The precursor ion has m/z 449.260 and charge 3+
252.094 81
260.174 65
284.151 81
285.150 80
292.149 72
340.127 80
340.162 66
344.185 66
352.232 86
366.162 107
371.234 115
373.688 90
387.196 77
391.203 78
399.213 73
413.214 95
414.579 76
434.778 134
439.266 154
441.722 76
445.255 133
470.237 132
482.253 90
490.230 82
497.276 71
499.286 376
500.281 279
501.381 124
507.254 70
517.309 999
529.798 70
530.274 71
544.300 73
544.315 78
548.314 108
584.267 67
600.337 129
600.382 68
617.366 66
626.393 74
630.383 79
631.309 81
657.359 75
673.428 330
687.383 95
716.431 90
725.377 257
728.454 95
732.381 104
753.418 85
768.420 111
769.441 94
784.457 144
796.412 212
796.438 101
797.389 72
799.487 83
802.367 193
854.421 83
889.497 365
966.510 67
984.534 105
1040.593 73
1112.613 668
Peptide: SKQLSEGDKILK [very likely]
Modifications: none
Cleavages seen: 5 of 11
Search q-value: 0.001
Residues the ladder does not order: S1-L4, G7-D8, K9-L11
What each peak is:
| m/z | ion |
|---|---|
| 439.266 | b4-H2O |
| 445.255 | y8++ |
| 501.381 | y4 |
| 544.315 | b5 |
| 600.337 | b11++ |
| 673.428 | y6 |
| 784.457 | y7-H2O |
| 889.497 | y8 |
| 1112.613 | y10-H2O |

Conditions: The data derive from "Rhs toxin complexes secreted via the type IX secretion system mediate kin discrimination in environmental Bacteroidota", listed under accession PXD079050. The sample was prepared from Chryseobacterium nematophagum. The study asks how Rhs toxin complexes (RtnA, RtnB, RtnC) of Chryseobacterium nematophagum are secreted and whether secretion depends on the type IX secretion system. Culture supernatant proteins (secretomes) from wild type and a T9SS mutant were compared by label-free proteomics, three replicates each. Sample conditions: material: culture supernatant (secreted proteins); genotype: wild type; time: overnight culture; extract: TCA precipitation. Proteins were subjected to digestion with trypsin. Mass spectrometer used: timsTOF HT.